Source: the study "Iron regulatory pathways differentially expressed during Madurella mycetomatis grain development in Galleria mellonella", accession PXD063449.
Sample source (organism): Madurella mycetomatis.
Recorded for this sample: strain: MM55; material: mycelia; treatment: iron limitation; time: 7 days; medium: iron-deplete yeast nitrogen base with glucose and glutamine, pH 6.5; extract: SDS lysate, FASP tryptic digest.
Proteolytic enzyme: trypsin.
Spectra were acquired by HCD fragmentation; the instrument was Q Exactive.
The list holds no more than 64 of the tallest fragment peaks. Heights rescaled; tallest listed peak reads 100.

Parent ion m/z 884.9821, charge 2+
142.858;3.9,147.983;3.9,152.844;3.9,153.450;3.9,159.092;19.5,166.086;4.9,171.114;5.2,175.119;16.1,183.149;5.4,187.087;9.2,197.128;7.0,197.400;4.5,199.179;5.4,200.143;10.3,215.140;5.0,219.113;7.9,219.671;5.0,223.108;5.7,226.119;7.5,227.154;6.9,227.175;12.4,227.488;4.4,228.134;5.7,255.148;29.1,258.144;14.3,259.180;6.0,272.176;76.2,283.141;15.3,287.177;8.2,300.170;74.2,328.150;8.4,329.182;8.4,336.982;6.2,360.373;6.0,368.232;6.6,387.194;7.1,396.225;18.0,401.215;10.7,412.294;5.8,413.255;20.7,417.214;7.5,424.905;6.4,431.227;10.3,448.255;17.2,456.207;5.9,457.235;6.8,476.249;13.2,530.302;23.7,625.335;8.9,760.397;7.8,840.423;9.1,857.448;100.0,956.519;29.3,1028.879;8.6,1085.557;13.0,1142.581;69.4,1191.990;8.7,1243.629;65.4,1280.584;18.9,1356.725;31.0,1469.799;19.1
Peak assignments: y1 +R = 175.119; y4 +QQV = 530.302; y6 +TE = 760.397; y7 +P = 857.448; y8 +V = 956.519; y9 +E = 1085.557; y10 +G = 1142.581; y11 +T = 1243.629; y12 +L = 1356.725; y13 +L = 1469.799; b2 +WL = 300.170; b3 +L = 413.255; y7-17 = 840.423; a2 = 272.176; VP internal = 197.128; LL-28 internal = 199.179; LT internal = 215.140; LL internal = 227.175; QV internal = 228.134; PTE internal = 328.150; PTEQ internal = 456.207; immonium W = 159.092
Peptide: WLLLTGEVPTEQQVR, near certain
PTMs: none
Calculated monoisotopic mass: 1767.9519 Da
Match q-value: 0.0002
Observed mass: 1767.950 Da
Termini: one end was not made by the enzyme
Residues whose order the peaks leave open: W1-L2, T10-E11, Q12-V14